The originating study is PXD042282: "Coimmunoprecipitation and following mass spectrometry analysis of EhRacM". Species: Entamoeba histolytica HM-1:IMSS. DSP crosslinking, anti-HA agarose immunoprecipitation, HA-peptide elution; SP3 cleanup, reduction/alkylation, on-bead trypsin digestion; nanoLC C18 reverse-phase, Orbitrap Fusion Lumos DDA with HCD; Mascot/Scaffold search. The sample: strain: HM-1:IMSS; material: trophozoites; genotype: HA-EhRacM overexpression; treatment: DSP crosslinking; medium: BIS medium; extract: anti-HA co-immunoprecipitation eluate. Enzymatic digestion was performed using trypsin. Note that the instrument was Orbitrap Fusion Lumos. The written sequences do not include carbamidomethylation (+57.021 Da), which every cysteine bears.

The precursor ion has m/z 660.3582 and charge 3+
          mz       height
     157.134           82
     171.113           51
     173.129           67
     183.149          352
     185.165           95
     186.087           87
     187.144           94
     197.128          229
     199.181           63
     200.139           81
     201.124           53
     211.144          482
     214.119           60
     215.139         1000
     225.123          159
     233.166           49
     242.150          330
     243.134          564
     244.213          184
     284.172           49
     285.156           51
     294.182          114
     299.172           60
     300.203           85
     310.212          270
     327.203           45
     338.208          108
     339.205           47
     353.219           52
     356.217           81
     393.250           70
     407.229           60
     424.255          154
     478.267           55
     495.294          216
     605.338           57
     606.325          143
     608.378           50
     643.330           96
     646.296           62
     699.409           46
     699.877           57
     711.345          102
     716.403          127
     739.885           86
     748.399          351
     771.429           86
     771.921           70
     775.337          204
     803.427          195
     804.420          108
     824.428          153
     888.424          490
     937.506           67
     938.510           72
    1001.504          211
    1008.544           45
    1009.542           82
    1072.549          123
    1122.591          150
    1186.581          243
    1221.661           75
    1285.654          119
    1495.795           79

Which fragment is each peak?
m/z 284.17: y2 +HK
m/z 646.30: y5 +NM[Oxidation]T
m/z 775.34: y6 +E
m/z 888.42: y7 +L
m/z 1001.50: y8 +I
m/z 1072.55: y9 +A
m/z 1186.58: y10 +N
m/z 1285.65: y11 +V
m/z 643.33: y11++
m/z 699.88: y12++ +L
m/z 1495.80: y13 +P
m/z 748.40: y13++
m/z 243.13: b2 +EI
m/z 356.22: b3 +I
m/z 711.35: y6-CH4SO
m/z 824.43: y7-CH4SO
m/z 937.51: y8-CH4SO
m/z 1008.54: y9-CH4SO
m/z 1122.59: y10-CH4SO
m/z 1221.66: y11-CH4SO
m/z 716.40: y13-CH4SO++
m/z 739.89: y13-NH3++
m/z 803.43: y14-H2O++
m/z 225.12: b2-H2O
m/z 338.21: b3-H2O
m/z 215.14: a2
m/z 183.15: internal PL-CO
m/z 186.09: internal NA
m/z 211.14: internal PL
m/z 214.12: internal VN
m/z 242.15: internal IQ
m/z 285.16: internal VNA
m/z 299.17: internal NAI
m/z 310.21: internal PLV
m/z 327.20: internal LVN
m/z 339.21: internal IQP
m/z 424.26: internal PLVN
m/z 495.29: internal PLVNA
m/z 608.38: internal PLVNAI
m/z 938.51: y8-CH4SO M+1

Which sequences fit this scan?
{"EIIQPLVNAILENM[Oxidation]THK": 0.99}

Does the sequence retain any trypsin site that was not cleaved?
None were missed.